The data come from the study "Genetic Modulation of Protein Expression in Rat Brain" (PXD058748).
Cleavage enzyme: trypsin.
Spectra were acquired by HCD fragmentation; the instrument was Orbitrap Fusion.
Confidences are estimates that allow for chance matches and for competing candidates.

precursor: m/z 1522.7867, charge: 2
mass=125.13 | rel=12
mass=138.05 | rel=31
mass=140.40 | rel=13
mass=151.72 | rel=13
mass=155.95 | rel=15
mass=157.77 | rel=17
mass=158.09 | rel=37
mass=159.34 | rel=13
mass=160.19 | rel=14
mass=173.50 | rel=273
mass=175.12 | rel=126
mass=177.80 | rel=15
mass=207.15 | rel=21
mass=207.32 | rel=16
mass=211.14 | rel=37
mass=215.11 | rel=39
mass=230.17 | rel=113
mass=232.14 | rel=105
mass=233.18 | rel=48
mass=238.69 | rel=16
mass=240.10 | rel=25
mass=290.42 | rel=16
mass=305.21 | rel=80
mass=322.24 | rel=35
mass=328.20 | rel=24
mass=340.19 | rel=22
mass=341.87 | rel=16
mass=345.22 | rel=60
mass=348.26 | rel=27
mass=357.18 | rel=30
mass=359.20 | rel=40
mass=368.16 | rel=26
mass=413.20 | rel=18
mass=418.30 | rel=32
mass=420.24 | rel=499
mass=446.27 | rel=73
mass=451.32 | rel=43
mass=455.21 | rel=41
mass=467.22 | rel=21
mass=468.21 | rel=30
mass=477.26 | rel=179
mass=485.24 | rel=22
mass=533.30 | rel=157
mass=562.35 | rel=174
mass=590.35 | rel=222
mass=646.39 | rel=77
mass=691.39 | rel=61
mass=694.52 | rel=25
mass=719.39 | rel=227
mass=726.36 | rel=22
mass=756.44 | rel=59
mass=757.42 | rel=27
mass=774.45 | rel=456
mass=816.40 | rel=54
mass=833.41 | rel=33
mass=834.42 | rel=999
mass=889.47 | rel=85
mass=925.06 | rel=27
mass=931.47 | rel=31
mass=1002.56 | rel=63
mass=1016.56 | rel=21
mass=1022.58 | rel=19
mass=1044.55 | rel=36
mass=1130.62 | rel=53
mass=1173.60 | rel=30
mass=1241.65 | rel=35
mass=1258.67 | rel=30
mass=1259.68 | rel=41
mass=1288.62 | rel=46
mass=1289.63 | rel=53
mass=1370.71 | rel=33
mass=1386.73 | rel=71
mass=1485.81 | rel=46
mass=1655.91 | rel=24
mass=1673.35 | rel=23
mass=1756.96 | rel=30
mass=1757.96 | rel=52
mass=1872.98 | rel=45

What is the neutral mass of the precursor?
(m/z − 1.00728) × 2 = 3043.559 Da.

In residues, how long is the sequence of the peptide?
25 residues long.

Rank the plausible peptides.
[TMTpro]-DGLEDPLEDTGLVQQQLDQLSTIGR
Probability correct: 99%

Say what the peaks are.
158.09: y1-NH3
175.12: y1
211.14: PL internal
215.11: y2-NH3
232.14: y2
305.21: intact tag
328.20: y3-NH3
340.19: PLE internal
345.22: y3
357.18: QLD internal
420.24: b1
446.27: y4
455.21: LEDP internal
477.26: b2
485.24: QQLD internal
533.30: y5
562.35: a3
590.35: b3
646.39: y6
691.39: a4
719.39: b4
756.44: y7-H2O
757.42: y7-NH3
774.45: y7
816.40: b5-H2O
834.42: b5
889.47: y8
931.47: b6
1002.56: y9
1016.56: a7
1044.55: b7
1130.62: y10
1173.60: b8
1241.65: y11-NH3
1258.67: y11
1259.68: y11 13C
1288.62: b9
1289.63: b9 13C
1386.73: y12
1485.81: y13
1655.91: y15
1756.96: y16
1757.96: y16 13C

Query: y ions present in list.
y1, y2, y3, y4, y5, y6, y7, y8, y9, y10, y11, y12, y13, y15 and y16.